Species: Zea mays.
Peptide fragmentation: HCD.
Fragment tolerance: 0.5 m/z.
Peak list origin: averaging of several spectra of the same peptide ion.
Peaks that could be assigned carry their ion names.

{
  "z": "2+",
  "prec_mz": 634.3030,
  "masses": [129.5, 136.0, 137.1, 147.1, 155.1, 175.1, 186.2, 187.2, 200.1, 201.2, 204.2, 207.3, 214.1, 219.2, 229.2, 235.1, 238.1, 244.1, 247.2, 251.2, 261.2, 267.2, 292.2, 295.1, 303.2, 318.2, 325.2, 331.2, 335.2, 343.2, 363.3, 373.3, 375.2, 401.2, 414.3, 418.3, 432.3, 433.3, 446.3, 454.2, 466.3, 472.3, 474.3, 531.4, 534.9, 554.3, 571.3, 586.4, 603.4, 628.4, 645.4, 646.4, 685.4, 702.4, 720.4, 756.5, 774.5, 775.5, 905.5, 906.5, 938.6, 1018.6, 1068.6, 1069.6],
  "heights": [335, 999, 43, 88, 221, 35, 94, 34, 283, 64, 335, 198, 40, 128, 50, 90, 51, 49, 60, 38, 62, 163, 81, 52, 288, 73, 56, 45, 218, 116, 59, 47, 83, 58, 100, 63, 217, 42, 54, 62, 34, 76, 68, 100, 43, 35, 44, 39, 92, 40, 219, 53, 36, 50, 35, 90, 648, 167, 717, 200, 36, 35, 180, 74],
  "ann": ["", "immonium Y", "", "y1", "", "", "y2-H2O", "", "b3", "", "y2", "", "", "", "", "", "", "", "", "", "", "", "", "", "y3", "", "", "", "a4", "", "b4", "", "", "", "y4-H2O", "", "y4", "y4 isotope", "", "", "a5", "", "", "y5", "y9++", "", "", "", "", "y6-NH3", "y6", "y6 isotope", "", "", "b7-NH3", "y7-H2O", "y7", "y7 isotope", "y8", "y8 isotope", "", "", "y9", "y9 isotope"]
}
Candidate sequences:
  AGAYMENVEVGK 0.99
Mods: none
Formula: C54H86N14O19S
Theoretical neutral mass: 1266.5914 Da
Order not fixed by the main ion series: A1-A3